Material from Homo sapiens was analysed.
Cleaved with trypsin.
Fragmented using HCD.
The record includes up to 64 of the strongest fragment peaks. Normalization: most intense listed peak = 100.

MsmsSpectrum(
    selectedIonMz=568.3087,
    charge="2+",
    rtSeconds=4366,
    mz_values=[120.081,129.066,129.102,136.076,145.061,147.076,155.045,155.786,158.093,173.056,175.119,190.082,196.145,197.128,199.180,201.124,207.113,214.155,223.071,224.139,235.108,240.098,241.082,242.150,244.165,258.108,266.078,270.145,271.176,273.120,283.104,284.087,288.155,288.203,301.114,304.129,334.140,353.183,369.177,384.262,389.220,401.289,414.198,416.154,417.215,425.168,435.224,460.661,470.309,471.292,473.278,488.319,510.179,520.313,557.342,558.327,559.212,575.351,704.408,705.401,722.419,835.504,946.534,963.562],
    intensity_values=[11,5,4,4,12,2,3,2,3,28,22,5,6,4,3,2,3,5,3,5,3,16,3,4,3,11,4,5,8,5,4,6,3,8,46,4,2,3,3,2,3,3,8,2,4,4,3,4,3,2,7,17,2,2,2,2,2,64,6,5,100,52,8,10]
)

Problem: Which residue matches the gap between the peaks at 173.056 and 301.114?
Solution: The spacing comes out at 128.058. That corresponds to glutamine (Q), residue mass 128.059.

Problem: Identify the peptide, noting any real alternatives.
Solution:
#1 [Carbamyl]-EQLFSSLLR: confident, 99%

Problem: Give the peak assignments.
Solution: F immonium (120.081) | a1+ (145.061) | y1-NH3+ (158.093) | b1+ (173.056) | y1+ (175.119) | internal-SL (201.124) | internal-FS-CO (207.113) | internal-QL-CO (214.155) | internal-FS (235.108) | internal-QL (242.150) | internal-SSL-H2O (270.145) | y2-NH3+ (271.176) | a2+ (273.120) | b2-H2O+ (283.104) | b2-NH3+ (284.087) | internal-SSL (288.155) | y2+ (288.203) | b2+ (301.114) | y3-NH3+ (384.262) | internal-QLF (389.220) | y3+ (401.289) | b3+ (414.198) | internal-LFSS (435.224) | y4-H2O+ (470.309) | y4-NH3+ (471.292) | y8-H2O++ (473.278) | y4+ (488.319) | y5-H2O+ (557.342) | y5-NH3+ (558.327) | y5+ (575.351) | y6-H2O+ (704.408) | y6+ (722.419) | y7+ (835.504) | y8-NH3+ (946.534) | y8+ (963.562)

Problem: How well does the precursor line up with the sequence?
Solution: The error is -0.4 ppm relative to the theoretical m/z of 568.3089.

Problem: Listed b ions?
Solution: b1, b2 and b3.

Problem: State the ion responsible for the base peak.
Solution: m/z 722.419, ion y6+, the last 6 residues (FSSLLR), charge 1+.

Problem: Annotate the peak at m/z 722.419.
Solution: m/z 722.419 is assigned as y6+, that is, the last 6 residues (FSSLLR), charge 1+.